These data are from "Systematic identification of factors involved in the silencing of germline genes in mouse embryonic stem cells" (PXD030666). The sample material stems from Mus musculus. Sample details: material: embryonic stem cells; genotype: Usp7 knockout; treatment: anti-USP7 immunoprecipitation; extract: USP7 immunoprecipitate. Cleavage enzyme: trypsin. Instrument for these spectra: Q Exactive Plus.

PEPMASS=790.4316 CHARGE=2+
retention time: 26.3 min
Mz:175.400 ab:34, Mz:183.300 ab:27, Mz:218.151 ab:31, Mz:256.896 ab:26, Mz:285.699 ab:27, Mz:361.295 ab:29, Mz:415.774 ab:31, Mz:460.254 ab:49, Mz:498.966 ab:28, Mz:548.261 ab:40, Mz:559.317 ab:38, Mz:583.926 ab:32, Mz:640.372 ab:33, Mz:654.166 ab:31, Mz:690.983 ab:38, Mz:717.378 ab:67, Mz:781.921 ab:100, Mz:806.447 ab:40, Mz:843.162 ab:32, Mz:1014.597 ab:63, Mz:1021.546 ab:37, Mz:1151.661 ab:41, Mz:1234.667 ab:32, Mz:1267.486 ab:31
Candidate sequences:
- NADKHKDVIVNQAK (0.99)
Mods: none; Precursor mass error: +0.5 ppm; Bonds covered: 8 of 13; Protein's organism: Mus musculus; Measured neutral mass: 1578.849 Da; Residues the ladder does not order: N1-D3, K6-I9
Assignments: precursor-NH3^2+ (781.92) | b13^2+ (717.38) | y9 (1014.60) | y4 (460.25) | y10 (1151.66) | b5-H2O (548.26) | y5 (559.32) | b9 (1021.55) | y11^2+ (640.37) | b11 (1234.67) | y2 (218.15)